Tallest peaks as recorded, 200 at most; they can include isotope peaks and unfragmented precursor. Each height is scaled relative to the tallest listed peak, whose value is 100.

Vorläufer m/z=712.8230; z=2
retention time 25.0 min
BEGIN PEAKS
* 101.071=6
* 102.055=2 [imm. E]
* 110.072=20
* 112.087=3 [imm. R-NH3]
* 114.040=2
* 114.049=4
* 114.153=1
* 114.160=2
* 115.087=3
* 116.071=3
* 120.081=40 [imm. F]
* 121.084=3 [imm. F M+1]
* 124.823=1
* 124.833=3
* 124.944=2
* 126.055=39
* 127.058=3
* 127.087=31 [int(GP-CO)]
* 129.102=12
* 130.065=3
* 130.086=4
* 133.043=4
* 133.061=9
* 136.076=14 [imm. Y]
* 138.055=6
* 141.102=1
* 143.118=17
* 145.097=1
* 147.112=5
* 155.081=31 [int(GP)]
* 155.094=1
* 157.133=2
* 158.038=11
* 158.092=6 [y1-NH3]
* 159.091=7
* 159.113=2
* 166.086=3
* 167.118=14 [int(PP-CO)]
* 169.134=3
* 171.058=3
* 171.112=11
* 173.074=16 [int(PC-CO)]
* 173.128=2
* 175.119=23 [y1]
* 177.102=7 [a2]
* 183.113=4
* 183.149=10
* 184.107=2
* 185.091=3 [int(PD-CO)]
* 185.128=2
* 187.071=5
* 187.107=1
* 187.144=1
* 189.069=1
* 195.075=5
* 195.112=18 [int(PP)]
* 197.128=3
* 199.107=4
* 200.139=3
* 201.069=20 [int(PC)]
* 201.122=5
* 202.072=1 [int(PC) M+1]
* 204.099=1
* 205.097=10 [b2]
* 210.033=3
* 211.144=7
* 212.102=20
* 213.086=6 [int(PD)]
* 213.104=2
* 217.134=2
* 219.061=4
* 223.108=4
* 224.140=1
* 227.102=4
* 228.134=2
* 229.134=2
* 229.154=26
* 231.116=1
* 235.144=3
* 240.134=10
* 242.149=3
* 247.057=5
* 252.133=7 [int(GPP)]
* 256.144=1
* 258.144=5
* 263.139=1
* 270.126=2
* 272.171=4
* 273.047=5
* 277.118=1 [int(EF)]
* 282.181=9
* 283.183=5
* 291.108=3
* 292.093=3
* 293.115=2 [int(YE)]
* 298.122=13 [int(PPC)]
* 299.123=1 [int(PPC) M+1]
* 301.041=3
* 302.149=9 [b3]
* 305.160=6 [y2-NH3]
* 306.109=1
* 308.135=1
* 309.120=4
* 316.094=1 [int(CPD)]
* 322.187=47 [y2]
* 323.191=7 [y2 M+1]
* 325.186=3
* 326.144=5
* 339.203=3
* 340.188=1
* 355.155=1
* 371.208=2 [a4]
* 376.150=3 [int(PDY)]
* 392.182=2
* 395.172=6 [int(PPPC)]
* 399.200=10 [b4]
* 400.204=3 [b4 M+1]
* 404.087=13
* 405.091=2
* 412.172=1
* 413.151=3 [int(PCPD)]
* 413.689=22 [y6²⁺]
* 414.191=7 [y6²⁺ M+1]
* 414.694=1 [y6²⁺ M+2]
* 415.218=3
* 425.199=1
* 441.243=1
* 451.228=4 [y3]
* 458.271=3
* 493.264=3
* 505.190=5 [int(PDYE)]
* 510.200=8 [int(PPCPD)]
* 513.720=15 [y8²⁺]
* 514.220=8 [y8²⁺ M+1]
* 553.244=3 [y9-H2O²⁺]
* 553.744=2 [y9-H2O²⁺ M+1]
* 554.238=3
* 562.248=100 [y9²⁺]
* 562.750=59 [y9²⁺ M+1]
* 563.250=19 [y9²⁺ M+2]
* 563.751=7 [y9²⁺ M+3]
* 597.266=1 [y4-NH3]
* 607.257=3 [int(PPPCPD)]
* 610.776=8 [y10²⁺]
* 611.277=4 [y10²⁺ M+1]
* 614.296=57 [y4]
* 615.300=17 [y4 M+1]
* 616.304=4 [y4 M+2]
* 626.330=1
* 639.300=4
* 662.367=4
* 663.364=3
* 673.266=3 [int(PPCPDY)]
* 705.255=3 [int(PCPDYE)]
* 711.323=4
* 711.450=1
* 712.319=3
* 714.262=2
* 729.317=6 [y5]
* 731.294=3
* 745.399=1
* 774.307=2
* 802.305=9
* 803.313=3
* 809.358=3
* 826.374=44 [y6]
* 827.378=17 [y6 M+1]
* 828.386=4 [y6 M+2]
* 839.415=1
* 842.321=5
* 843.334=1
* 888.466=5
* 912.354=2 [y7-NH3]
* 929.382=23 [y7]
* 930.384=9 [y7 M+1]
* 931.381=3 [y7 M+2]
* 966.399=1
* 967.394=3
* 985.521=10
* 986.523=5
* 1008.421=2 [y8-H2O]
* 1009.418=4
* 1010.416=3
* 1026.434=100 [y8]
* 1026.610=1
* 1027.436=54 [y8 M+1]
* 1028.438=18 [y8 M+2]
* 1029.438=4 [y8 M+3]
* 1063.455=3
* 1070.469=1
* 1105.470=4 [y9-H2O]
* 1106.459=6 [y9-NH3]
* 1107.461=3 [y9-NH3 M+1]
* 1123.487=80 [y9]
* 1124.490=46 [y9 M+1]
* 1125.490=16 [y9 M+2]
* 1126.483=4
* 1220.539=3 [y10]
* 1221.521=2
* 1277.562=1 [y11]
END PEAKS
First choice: FGPPPCPDYEFR
Match confidence: 99%
Modifications: none | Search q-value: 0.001 | Precursor neutral mass: 1423.631 Da | Residues whose order the peaks leave open: none

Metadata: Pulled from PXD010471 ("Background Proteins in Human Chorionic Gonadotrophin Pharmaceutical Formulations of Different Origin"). Biological source: Homo sapiens. Digestion protease: trypsin. Spectra from Q Exactive, fragmentation method HCD.